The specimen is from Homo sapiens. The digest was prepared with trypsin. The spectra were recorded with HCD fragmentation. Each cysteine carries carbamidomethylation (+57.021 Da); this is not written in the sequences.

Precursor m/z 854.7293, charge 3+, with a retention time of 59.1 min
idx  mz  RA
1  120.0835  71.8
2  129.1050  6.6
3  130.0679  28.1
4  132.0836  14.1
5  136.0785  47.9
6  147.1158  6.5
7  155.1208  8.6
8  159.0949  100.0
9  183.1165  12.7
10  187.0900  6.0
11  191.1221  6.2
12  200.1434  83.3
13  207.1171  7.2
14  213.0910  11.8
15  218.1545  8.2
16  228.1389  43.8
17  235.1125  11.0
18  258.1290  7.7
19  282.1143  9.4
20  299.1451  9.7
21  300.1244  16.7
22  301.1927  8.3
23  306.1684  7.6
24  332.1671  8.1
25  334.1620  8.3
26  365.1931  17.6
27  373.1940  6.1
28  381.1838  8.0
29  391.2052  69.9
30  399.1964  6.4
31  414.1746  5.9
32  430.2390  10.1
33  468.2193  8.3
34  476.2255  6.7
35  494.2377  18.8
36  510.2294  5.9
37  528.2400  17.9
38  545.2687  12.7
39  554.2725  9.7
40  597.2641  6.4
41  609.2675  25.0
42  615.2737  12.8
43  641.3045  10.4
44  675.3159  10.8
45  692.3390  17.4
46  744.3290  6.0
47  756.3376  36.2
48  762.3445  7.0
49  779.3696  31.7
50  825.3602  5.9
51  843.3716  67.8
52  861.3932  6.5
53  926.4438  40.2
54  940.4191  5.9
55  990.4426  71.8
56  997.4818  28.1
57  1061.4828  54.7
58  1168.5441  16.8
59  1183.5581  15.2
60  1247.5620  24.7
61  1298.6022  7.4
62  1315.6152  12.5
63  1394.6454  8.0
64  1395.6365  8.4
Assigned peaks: 147.12 [y1 +K], 218.15 [y2 +A], 756.34 [y6], 843.37 [y7 +S], 990.44 [y8 +F], 1061.48 [y9 +A], 1247.56 [y10 +W], 1394.65 [y11 +F], 762.34 [y12^2+ +E], 129.11 [y1-H2O], 200.14 [y2-H2O], 332.17 [y3-NH3], 825.36 [y7-H2O], 615.27 [y10-H2O^2+], 120.08 [immonium F], 136.08 [immonium Y], 159.09 [immonium W]
Likeliest peptide: [+43.0058]-HKTLSVSQDEFWAFSYDEMAK
Estimated confidence: fairly high, 90%
Modifications: carbamylation on the N-terminus; Elemental formula: C115H164N28O37S; Monoisotopic mass: 2561.1533 Da; Precursor mass error: +5.0 ppm; Species: Homo sapiens; Precursor neutral mass: 2561.166 Da; Residues whose order the peaks leave open: H1-D9, Y16-M19